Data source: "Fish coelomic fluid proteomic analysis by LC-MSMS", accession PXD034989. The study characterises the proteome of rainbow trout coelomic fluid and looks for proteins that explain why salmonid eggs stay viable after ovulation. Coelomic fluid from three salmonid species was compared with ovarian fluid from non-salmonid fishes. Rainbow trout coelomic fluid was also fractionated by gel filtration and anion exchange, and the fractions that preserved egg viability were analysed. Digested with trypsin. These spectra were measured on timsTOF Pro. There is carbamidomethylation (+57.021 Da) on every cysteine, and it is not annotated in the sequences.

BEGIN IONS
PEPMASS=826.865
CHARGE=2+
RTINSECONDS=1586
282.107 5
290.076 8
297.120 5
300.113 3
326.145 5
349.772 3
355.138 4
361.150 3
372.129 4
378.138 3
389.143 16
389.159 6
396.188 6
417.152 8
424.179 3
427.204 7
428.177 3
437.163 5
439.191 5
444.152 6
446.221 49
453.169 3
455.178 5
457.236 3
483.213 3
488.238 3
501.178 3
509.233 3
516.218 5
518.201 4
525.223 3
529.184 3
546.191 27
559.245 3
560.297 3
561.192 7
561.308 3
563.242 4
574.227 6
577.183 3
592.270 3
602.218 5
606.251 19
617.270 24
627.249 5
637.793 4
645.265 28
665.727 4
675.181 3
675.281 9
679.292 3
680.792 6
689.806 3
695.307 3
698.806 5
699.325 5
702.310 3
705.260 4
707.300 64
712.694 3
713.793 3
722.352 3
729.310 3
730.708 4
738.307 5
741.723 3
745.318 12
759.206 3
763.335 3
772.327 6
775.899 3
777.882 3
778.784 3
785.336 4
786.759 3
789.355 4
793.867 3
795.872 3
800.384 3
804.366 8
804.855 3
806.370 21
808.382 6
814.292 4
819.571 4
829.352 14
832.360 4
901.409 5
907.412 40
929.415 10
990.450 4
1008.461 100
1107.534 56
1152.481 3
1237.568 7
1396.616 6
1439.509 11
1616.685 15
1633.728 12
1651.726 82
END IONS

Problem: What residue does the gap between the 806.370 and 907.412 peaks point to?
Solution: The peaks are 101.042 apart, matching threonine (T) with residue mass 101.048.

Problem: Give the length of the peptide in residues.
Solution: Residues: 16.

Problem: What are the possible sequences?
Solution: AGGACEVTTVTCPSDK, 0.99

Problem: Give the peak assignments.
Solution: 1008.461 is y9, 707.300 is y6, 1107.534 is y10, 446.221 is y4, 907.412 is y8, 645.265 is b7, 546.191 is b6, 617.270 is a7, 806.370 is y7, 606.251 is y5, 829.352 is b9-H2O, 417.152 is b5, 1396.616 is y12, 389.159 is a5, 627.249 is b7-H2O, 698.806 is y12^2, 518.201 is a6, 990.450 is y9-H2O, 689.806 is y12-H2O^2, 361.150 is internal VTC

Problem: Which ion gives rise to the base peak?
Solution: mz=1008.461; ion=y9; description=the last 9 residues (TTVTCPSDK), charge 1+

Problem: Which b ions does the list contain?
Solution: b5, b6 and b7.

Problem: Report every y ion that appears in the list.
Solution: y4, y5, y6, y7, y8, y9, y10 and y12.

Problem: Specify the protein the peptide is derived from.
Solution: CD59 glycoprotein-like (LOC113112803, A0A6P6QLW6, Carassius auratus), residues 30 to 45.